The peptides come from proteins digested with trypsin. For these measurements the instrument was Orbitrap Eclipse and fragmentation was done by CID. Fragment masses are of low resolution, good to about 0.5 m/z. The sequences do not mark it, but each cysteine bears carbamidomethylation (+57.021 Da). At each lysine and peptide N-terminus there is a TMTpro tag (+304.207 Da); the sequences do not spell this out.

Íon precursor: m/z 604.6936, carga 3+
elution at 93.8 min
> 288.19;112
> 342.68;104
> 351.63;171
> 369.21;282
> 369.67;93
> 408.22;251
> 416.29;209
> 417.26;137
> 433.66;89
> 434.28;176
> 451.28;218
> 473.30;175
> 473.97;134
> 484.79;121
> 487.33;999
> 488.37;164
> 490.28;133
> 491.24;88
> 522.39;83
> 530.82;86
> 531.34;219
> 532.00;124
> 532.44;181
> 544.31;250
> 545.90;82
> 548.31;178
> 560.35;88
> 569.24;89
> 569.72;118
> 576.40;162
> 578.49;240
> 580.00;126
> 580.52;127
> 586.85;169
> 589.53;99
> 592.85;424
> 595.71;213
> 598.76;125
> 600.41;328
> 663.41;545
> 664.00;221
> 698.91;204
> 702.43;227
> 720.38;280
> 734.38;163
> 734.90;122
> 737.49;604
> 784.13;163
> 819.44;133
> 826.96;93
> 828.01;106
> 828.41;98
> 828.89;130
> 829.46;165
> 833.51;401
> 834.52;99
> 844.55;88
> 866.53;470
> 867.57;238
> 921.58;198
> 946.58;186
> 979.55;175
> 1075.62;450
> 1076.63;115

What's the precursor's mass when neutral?
1811.059 Da, which is the difference m/z − 1.00728 multiplied by 3.

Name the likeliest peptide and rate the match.
GVASTLLEHIAAVAR
ID confidence: 99%
Close rivals: none

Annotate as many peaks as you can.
{"369.21": "y7++", "416.29": "y4", "473.97": "b7++", "487.33": "y5", "488.37": "y5 13C", "490.28": "y9++", "600.41": "y6", "663.41": "b10++", "698.91": "b11++", "702.43": "b5-H2O", "720.38": "b5", "734.38": "b12++", "737.49": "y7", "784.13": "b13++", "819.44": "b14++", "833.51": "b6", "834.52": "b6 13C", "866.53": "y8", "867.57": "y8 13C", "946.58": "b7", "979.55": "y9", "1075.62": "b8", "1076.63": "b8 13C"}

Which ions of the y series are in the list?
y4, y5, y6, y7, y8 and y9.

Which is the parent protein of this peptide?
GNAT family N-acetyltransferase (J4032_09405, A0ABY3WGN3), residues 125 to 139 (not unique: other genes encoding it, 1).